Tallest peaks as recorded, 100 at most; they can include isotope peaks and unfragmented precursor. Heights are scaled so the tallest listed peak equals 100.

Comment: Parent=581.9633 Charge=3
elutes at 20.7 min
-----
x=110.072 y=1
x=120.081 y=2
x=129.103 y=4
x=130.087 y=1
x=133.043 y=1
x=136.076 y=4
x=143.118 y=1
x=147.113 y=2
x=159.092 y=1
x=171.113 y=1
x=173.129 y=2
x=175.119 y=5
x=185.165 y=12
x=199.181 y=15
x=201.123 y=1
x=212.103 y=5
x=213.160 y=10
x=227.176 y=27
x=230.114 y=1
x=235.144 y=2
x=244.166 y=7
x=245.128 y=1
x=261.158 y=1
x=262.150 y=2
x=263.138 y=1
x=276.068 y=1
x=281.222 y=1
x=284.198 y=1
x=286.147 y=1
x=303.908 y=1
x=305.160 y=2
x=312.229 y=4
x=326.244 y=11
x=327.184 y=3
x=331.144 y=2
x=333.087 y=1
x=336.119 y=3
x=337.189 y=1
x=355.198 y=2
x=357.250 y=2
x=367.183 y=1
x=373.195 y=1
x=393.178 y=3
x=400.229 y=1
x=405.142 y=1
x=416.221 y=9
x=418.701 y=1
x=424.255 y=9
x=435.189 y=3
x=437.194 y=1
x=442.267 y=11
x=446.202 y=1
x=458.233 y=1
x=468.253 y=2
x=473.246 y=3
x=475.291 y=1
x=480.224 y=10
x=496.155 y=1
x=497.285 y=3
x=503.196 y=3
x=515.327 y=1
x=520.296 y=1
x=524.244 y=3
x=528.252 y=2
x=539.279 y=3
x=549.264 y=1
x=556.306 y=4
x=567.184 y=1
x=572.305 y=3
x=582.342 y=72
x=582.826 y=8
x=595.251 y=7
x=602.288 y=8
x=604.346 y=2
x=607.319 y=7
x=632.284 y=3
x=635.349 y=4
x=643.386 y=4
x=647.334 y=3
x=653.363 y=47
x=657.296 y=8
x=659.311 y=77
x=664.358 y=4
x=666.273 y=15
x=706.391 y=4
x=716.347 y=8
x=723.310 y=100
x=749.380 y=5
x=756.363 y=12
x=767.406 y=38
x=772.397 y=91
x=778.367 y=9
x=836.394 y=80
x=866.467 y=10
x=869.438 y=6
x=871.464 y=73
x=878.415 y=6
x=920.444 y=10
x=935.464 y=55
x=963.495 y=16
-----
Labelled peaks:
- y1-H2O, 129.103
- y1-NH3, 130.087
- imm. C(cam), 133.043
- imm. Y, 136.076
- y1, 147.113
- a2, 185.165
- b2, 213.160
- y2, 244.166
- b3, 312.229
- y6++, 327.184
- y4-H2O, 424.255
- y4, 442.267
- b4, 475.291
- y5-NH3, 539.279
- y5, 556.306
- y6-H2O, 635.349
- b6, 647.334
- y6, 653.363
- y7, 767.406
- y8, 866.467
- b8, 878.415
Possible peptides:
1. VLVYGDC(cam)AVNPNPTPK (prob. 99%)
Precursor error: +1.1 ppm; Bond coverage: 11 of 15; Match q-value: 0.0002; Source protein: Phosphate acetyltransferase (PPAR00522_LOCUS16379, A0A7S0VCB8); Protein positions: 413-428; Measured neutral mass: 1742.868 Da
Probable second peptide in the scan: ILVIGADAM(ox)SR [z=2] - y1 175.119, b2 227.176, y2 262.150, b3 326.244, y4 480.224, y5 595.251, y7 723.310, y8 836.394, y9 935.464

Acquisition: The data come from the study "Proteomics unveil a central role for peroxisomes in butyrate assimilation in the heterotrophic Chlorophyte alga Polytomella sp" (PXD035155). The sample was obtained from Polytomella sp. SAG 198.80. Recorded for this sample: strain: SAG 198.80; material: cells; medium: HAP medium with acetate (1 gC/L); time: exponential growth phase. Digest: trypsin. Mass spectrometer used: Q Exactive HF.